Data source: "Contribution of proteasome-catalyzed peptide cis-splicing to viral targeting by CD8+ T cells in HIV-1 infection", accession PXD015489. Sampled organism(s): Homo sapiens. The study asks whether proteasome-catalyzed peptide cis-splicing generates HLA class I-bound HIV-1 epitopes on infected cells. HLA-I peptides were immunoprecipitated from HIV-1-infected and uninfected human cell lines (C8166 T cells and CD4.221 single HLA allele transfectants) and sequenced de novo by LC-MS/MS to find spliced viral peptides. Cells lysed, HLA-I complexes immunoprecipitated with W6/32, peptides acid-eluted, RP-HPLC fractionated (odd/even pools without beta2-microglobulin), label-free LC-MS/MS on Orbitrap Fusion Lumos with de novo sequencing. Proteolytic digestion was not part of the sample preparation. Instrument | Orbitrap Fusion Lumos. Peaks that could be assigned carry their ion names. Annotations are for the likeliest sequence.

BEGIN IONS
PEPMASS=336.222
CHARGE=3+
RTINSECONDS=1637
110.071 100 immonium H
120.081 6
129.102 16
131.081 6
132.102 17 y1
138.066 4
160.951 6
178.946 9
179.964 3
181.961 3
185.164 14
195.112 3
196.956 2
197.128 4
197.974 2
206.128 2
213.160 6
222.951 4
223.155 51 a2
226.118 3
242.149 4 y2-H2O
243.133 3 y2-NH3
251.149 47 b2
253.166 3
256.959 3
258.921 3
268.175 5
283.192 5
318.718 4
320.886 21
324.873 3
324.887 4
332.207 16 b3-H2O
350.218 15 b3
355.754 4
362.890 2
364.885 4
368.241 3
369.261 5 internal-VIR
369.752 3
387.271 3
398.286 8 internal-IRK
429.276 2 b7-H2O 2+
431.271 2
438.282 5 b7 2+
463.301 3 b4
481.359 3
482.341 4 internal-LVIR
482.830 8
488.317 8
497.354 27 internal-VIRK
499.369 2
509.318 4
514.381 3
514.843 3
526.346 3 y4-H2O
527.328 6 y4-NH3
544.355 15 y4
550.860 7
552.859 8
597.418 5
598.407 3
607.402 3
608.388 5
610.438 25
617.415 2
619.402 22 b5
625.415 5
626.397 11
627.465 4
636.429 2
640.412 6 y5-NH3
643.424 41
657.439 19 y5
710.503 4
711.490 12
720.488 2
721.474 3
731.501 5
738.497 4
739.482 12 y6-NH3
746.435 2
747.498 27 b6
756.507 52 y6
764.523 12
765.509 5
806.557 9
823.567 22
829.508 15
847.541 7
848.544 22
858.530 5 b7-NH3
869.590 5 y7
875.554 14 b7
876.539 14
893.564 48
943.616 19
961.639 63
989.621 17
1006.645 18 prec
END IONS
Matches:
1. HLVIRKQL 99%
PTMs: none; Theoretical neutral mass: 1005.6447 Da; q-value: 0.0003; Protein: Fanconi anemia group D2 protein (FANCD2, Q9BXW9); Position in protein: 556-563; Taxon: Homo sapiens; Residues whose order the peaks leave open: none